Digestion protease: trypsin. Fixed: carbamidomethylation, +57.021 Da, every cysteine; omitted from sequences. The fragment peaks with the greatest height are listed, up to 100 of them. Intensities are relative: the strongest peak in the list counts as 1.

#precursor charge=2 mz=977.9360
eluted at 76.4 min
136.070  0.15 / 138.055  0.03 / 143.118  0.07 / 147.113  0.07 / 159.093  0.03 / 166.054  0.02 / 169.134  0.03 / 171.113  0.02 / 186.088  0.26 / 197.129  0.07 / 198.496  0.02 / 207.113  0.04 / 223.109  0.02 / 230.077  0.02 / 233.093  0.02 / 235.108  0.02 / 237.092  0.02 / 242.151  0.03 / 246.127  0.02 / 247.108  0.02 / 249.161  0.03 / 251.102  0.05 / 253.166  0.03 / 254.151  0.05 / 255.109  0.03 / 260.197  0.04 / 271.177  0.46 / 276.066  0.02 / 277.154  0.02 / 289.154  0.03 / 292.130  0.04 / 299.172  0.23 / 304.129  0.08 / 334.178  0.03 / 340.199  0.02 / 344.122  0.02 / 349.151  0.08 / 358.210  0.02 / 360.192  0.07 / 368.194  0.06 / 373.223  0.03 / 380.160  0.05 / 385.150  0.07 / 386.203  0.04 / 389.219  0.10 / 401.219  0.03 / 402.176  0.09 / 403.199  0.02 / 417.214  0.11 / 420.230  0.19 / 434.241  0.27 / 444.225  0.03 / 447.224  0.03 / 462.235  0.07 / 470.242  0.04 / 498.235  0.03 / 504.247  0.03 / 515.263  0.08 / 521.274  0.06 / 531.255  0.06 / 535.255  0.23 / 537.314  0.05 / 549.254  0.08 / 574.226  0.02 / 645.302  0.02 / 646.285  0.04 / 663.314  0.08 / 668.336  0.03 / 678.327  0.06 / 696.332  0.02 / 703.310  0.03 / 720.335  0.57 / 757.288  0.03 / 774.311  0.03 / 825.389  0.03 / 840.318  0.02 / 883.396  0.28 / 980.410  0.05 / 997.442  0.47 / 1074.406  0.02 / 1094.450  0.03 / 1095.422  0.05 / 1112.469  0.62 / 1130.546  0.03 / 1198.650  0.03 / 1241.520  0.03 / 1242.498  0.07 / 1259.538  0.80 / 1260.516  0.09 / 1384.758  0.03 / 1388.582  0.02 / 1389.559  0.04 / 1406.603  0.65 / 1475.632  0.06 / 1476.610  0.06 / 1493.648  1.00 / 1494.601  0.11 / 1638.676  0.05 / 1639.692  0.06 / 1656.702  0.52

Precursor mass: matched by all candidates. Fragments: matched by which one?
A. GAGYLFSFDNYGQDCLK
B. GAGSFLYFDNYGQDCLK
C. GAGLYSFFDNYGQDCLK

Choice C (GAGLYSFFDNYGQDCLK).

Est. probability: 0.99
Fragment assignments:
143.12: internal GL-CO
147.11: y1+
171.11: internal GL
186.09: b3+
207.11: internal SF-CO
223.11: internal YS-CO
230.08: internal DN
233.09: internal YS-H2O
235.11: internal SF
242.15: internal AGL
249.16: internal LY-CO
251.10: internal YS
260.20: y2+
271.18: a4+
276.07: internal DC
277.15: internal LY
299.17: b4+
334.18: internal GLY
349.15: internal YGQ
403.20: y3-NH3+
420.23: y3+
434.24: a5+
444.23: b5-H2O+
462.24: b5+
531.26: b6-H2O+
535.26: y4+
645.30: y5-H2O+
646.29: y5-NH3+
663.31: y5+
668.34: a7+
678.33: b7-H2O+
696.33: b7+
703.31: y6-NH3+
720.34: y6+
825.39: b8-H2O+
883.40: y7+
980.41: y8-NH3+
997.44: y8+
1094.45: y9-H2O+
1112.47: y9+
1241.52: y10-H2O+
1259.54: y10+
1406.60: y11+
1475.63: y12-H2O+
1476.61: y12-NH3+
1493.65: y12+
1656.70: y13+